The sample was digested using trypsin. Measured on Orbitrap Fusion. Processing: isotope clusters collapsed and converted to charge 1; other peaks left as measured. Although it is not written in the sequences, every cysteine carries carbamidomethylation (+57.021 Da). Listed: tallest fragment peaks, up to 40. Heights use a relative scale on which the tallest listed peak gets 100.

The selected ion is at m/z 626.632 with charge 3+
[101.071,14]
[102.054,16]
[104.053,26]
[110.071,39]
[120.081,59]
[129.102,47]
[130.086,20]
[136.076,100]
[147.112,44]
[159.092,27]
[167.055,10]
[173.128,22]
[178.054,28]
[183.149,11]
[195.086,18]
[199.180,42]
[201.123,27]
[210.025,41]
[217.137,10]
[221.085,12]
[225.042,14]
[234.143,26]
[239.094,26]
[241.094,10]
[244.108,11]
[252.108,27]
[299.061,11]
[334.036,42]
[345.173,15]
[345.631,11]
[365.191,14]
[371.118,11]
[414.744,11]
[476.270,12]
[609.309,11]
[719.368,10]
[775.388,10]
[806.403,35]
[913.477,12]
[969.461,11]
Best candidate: GHGIPFEGNYSGWLESK - 0.99
Theoretical neutral mass: 1876.8744 Da; Explained intensity: 57%; Cleavages seen: 10 of 16; Measured neutral mass: 1876.874 Da; Stretches of unproven order: G1-H2, P5-F6, E7-N9, G12-W13, L14-E15
Fragment annotation:
147.11	y1 +K
234.14	y2 +S
476.27	y4 +LE
719.37	y6 +GW
806.40	y7 +S
969.46	y8 +Y
195.09	b2 +GH
252.11	b3 +G
365.19	b4 +I
609.31	b6 +PF
129.10	y1-H2O
130.09	y1-NH3
345.17	y3-H2O
244.11	internal-GW
102.05	E immonium
110.07	H immonium
120.08	F immonium
136.08	Y immonium
159.09	W immonium